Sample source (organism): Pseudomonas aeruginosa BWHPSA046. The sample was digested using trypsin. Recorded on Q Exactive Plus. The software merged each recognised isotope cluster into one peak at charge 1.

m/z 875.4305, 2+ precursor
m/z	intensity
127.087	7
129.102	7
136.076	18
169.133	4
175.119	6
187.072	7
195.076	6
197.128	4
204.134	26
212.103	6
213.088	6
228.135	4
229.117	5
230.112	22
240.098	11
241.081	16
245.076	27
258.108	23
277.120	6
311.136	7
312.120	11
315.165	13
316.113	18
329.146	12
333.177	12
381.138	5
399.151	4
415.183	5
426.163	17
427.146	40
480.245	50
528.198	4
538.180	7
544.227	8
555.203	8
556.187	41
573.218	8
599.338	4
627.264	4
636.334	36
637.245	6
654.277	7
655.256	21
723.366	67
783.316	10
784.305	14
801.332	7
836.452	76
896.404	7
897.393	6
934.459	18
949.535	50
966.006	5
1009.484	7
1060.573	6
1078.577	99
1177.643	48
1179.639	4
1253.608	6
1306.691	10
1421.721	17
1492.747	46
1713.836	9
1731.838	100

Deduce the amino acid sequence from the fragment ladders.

The precursor m/z of 875.4305 at charge 2+ translates to a neutral mass of 1748.846 Da.

We read the y series from the C-terminus, starting from water plus a proton (19.018):
y2 204.134: +185.116 = maybe G + K; order not shown
y3 333.177: +129.043 = E
y4 480.245: +147.068 = F
y 636.334: +156.089 = maybe R, or G + V; order not shown
y 723.366: +87.032 = S
y 836.452: +113.086 = L/I
y 949.535: +113.083 = L/I
y 1078.577: +129.042 = E
y 1177.643: +99.066 = V
y 1306.691: +129.048 = E
y 1421.721: +115.030 = D
y 1492.747: +71.026 = A
Gap from the last y ion to MH+: 257.11 = maybe A + W, or E + Q; order not shown

b ladder from the N-terminus, baseline proton = 1.007:
b2 258.108: +257.101 = maybe A + W, or C(+57.02) + P, or E + Q; order not shown
b3 329.146: +71.038 = A
b5 573.218: +244.072 = maybe D + E, or M(+15.99) + P; order not shown
b7 801.332: +228.114 = maybe D + L/I, or E + V; order not shown

Together the steps give <gap 257.101>ADEVELLS<gap 156.089>FE<gap 185.116>, with each open stretch written as its mass. L = Leu or Ile.

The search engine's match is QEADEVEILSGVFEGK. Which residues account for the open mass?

QE accounts for the 257.101 gap (calc. 257.101).
GV accounts for the 156.089 gap (calc. 156.090).
GK accounts for the 185.116 gap (calc. 185.116).
Whole peptide: calculated 1748.847 Da, measured 1748.846.

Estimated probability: 0.99
Assignments: 204.134 = y2, 333.177 = y3, 480.245 = y4, 636.334 = y6, 723.366 = y7, 836.452 = y8, 949.535 = y9, 1078.577 = y10, 1177.643 = y11, 1306.691 = y12, 1421.721 = y13, 1492.747 = y14, 258.108 = b2, 329.146 = b3, 573.218 = b5, 801.332 = b7, 129.102 = y1-H2O, 315.165 = y3-H2O, 1060.573 = y10-H2O, 240.098 = b2-H2O, 241.081 = b2-NH3, 311.136 = b3-H2O, 312.120 = b3-NH3, 426.163 = b4-H2O, 427.146 = b4-NH3, 555.203 = b5-H2O, 556.187 = b5-NH3, 654.277 = b6-H2O, 655.256 = b6-NH3, 783.316 = b7-H2O, 784.305 = b7-NH3, 896.404 = b8-H2O, 897.393 = b8-NH3, 1009.484 = b9-H2O, 230.112 = a2, 187.072 = AD internal, 229.117 = EV internal, 245.076 = DE internal, 277.120 = FE internal, 316.113 = EAD internal, 415.183 = ADEV internal